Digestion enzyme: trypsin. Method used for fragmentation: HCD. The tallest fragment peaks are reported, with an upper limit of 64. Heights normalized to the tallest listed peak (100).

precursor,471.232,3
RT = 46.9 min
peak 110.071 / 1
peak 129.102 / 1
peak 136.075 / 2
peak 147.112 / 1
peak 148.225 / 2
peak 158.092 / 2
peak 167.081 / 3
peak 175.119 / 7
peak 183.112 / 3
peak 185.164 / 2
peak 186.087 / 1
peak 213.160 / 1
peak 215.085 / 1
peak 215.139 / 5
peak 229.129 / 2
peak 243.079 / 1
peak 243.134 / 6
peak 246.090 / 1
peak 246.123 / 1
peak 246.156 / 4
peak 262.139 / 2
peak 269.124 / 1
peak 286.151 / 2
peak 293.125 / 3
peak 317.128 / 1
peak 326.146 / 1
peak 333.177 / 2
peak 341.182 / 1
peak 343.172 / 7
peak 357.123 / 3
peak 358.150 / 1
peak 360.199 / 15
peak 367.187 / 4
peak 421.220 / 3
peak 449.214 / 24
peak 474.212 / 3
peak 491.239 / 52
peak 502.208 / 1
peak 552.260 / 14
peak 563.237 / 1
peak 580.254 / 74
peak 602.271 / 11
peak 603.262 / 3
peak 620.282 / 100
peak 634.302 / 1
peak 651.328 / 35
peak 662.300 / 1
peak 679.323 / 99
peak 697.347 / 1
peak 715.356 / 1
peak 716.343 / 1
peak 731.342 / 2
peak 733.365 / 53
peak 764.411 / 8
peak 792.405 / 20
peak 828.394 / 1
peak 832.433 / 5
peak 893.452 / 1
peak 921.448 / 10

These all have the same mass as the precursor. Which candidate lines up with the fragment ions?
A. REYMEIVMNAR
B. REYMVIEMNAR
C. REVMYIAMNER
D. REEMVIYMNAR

B
How many b and y ions does each candidate match? 10 for A, 15 for B, 7 for C and 7 for D.

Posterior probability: 99%
Fragment ions: immonium Y 136.075 | y1-NH3 158.092 | y1 175.119 | internal VI-CO 185.164 | internal NA 186.087 | internal VI 213.160 | internal IE-CO 215.139 | y2-NH3 229.129 | internal IE 243.134 | internal MN 246.090 | y4++ 246.123 | y2 246.156 | b2-NH3 269.124 | b2 286.151 | internal MNA 317.128 | y3-NH3 343.172 | y3 360.199 | y6++ 367.187 | a3 421.220 | b3 449.214 | y4-NH3 474.212 | y4 491.239 | a4 552.260 | b4 580.254 | y5-H2O 602.271 | y5 620.282 | a5 651.328 | b5-NH3 662.300 | b5 679.323 | y6-H2O 715.356 | y6-NH3 716.343 | y6 733.365 | a6 764.411 | b6 792.405 | y7 832.433 | a7 893.452 | b7 921.448